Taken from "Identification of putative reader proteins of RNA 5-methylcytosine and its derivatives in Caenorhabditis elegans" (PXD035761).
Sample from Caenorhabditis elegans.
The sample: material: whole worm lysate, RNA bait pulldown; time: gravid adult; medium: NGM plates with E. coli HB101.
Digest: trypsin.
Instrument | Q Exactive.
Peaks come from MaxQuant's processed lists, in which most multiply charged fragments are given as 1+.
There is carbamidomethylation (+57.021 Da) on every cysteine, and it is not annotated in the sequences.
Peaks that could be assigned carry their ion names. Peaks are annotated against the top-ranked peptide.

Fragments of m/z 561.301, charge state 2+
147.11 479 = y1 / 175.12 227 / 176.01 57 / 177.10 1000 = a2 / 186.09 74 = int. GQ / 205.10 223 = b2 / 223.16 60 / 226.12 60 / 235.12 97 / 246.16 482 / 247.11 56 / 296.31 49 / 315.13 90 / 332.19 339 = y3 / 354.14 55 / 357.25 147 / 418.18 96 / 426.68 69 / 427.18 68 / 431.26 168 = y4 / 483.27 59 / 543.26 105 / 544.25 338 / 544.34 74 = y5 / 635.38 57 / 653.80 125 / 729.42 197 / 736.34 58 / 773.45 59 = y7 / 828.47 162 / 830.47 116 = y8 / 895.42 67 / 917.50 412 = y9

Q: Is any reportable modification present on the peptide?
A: No, none.

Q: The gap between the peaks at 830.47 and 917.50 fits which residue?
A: The gap is 87.03, which matches serine (S), residue mass 87.03.

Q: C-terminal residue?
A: K (lysine).

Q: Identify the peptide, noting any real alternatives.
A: GFSGTQLVGQK, 0.99